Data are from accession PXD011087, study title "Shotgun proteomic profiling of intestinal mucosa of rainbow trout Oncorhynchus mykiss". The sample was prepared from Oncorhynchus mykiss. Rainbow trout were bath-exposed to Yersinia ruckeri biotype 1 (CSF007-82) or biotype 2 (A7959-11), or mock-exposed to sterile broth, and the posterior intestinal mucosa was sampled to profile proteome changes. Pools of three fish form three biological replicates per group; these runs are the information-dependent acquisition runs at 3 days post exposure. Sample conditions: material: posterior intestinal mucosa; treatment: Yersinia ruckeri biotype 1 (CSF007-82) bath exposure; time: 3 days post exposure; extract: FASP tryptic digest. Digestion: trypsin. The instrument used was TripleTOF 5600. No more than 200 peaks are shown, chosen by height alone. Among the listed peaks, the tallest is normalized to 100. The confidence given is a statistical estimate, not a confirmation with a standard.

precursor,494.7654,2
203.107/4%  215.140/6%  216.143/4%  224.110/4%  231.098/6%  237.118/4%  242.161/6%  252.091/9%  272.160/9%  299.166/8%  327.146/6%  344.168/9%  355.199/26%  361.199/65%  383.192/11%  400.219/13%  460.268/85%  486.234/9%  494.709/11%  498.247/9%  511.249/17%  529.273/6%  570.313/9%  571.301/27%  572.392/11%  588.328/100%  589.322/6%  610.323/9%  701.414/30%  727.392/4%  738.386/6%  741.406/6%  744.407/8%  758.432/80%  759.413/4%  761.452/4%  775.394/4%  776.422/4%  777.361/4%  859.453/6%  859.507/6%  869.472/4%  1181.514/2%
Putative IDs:
  ETGLQVWR	0.99
Elemental formula: C44H69N13O13 | Monoisotopic mass: 987.5138 Da | Precursor mass error: +2.5 ppm | Intensity explained: 70% | Bonds covered: 5 of 7 | Order taken from the database: E1-T2, W7-R8
Peak assignments: 231.098 = b2, 272.160 = TGL internal, 361.199 = y2, 383.192 = b4-H2O, 400.219 = TGLQ internal, 460.268 = y3, 511.249 = b5-H2O, 570.313 = y4-H2O, 571.301 = y4-NH3, 588.328 = y4, 610.323 = b6-H2O, 701.414 = y5, 741.406 = y6-NH3, 758.432 = y6